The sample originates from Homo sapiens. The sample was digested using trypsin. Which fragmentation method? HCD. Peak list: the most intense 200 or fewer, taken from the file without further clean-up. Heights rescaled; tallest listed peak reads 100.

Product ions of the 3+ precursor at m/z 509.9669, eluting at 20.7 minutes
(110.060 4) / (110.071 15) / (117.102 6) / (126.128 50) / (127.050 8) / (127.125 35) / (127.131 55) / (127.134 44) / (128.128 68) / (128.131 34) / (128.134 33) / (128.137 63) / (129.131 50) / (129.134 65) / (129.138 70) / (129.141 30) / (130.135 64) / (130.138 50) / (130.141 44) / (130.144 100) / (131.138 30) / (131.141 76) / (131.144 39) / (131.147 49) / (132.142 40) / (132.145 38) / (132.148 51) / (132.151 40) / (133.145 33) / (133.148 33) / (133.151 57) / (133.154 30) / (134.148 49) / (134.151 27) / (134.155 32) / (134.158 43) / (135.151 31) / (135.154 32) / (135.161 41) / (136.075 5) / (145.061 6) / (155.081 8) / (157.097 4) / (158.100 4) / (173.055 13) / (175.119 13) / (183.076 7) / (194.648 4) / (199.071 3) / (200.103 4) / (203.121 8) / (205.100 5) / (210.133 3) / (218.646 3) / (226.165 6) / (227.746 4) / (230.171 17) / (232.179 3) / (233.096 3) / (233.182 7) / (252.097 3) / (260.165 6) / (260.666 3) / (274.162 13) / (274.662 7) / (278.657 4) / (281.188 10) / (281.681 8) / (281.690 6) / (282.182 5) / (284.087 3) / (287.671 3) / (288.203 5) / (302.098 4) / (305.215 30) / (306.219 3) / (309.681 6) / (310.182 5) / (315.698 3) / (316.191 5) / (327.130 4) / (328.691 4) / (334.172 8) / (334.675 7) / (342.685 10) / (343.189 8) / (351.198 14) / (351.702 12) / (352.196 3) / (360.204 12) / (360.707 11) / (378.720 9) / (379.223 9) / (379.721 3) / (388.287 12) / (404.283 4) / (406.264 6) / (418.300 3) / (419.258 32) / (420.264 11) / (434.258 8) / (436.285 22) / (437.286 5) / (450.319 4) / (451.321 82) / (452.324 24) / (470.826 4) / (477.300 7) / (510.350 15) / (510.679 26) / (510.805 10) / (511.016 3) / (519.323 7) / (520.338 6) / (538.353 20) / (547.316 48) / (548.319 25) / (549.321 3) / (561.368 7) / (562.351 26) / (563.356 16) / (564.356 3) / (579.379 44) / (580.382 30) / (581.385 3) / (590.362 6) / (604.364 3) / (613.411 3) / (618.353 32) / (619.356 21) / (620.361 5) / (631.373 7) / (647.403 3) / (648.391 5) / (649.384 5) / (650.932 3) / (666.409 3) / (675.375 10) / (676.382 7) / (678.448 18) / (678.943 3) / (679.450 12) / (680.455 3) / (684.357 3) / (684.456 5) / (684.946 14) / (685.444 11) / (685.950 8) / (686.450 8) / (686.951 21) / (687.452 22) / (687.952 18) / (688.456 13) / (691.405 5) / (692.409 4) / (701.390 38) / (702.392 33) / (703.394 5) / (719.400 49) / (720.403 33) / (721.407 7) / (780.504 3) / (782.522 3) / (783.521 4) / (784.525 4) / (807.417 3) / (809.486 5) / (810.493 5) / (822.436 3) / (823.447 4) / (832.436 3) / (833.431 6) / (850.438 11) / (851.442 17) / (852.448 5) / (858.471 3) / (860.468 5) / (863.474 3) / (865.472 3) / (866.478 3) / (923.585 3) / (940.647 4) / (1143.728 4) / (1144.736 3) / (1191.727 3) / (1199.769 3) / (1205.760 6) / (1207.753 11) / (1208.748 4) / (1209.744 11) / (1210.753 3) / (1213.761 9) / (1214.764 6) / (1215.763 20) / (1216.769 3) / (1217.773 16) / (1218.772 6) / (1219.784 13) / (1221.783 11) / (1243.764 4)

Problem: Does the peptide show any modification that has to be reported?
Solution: Yes, this peptide carries a TMTpro tag on the N-terminus and a TMTpro tag on K8.

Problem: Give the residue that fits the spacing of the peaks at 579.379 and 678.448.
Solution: Difference 99.069, in line with valine (V) (residue mass 99.068).

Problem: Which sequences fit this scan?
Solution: [TMTpro]-NQATMVQK[TMTpro] (prob. 99%)

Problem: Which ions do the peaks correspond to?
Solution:
451.321  y1
226.165  y1++
579.379  y2
678.448  y3
809.486  y4
419.258  b1
547.316  b2
618.353  b3
719.400  b4
850.438  b5
561.368  y2-H2O
562.351  y2-NH3
281.681  y2-NH3++
701.390  b4-H2O
832.436  b5-H2O
519.323  a2
590.362  a3
691.405  a4
305.215  tag ion
126.128  tag reporter
127.125  tag reporter
127.131  tag reporter
127.134  tag reporter
128.128  tag reporter
128.131  tag reporter
128.134  tag reporter
128.137  tag reporter
129.131  tag reporter
129.134  tag reporter
129.138  tag reporter
129.141  tag reporter
130.135  tag reporter
130.138  tag reporter
130.141  tag reporter
130.144  tag reporter
131.138  tag reporter
131.141  tag reporter
131.144  tag reporter
131.147  tag reporter
132.142  tag reporter
132.145  tag reporter
132.148  tag reporter
132.151  tag reporter
133.145  tag reporter
133.148  tag reporter
133.151  tag reporter
133.154  tag reporter
134.148  tag reporter
134.151  tag reporter
134.155  tag reporter
134.158  tag reporter
135.151  tag reporter
135.154  tag reporter
135.161  tag reporter
282.182  y2-NH3++ isotope
306.219  tag ion isotope
420.264  b1 isotope
452.324  y1 isotope
548.319  b2 isotope
549.321  b2 2nd isotope
563.356  y2-NH3 isotope
564.356  y2-NH3 2nd isotope
580.382  y2 isotope
581.385  y2 2nd isotope
619.356  b3 isotope
620.361  b3 2nd isotope
679.450  y3 isotope
680.455  y3 2nd isotope
692.409  a4 isotope
702.392  b4-H2O isotope
703.394  b4-H2O 2nd isotope
720.403  b4 isotope
721.407  b4 2nd isotope
810.493  y4 isotope

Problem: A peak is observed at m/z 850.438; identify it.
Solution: The peak at m/z 850.438 is b5: the first 5 residues (NQATM), charge 1+.

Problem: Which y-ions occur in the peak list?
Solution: y1, y2, y3 and y4.

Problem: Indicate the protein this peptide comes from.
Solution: Diacylglycerol kinase zeta (DGKZ, Q13574), residues 617 to 624.